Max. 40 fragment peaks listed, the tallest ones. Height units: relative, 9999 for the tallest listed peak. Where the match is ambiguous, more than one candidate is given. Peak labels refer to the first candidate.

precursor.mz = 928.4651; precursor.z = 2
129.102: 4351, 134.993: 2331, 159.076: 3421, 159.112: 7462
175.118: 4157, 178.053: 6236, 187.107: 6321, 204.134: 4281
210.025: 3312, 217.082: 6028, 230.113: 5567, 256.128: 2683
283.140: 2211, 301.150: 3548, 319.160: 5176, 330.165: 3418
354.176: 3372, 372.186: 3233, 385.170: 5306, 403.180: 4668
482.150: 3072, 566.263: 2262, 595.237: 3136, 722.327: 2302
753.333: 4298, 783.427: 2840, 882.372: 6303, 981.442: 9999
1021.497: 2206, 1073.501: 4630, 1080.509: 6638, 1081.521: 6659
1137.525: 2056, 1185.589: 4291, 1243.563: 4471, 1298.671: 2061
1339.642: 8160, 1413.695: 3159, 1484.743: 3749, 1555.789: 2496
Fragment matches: 783.427 (y8+), 1185.589 (y11+ +MDR), 1298.671 (y12+ +I), 1413.695 (y13+ +D), 1484.743 (y14+ +A), 1555.789 (y15+ +A), 159.076 (b2+ +SA), 230.113 (b3+ +A), 301.150 (b4+ +A), 372.186 (b5+ +A), 1073.501 (b11+), 283.140 (b4-H2O+), 354.176 (b5-H2O+), 330.165 (int. ISE)
Peptide: SAAAAADIMDRPPISELAG
Chance of being right: 90%
Modified residues: none
Matched intensity: 28%
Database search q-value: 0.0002
Precursor neutral mass: 1854.916 Da

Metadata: The sample analysed here came from Arabidopsis thaliana. Protein cleavage by trypsin. Data were collected on Q Exactive.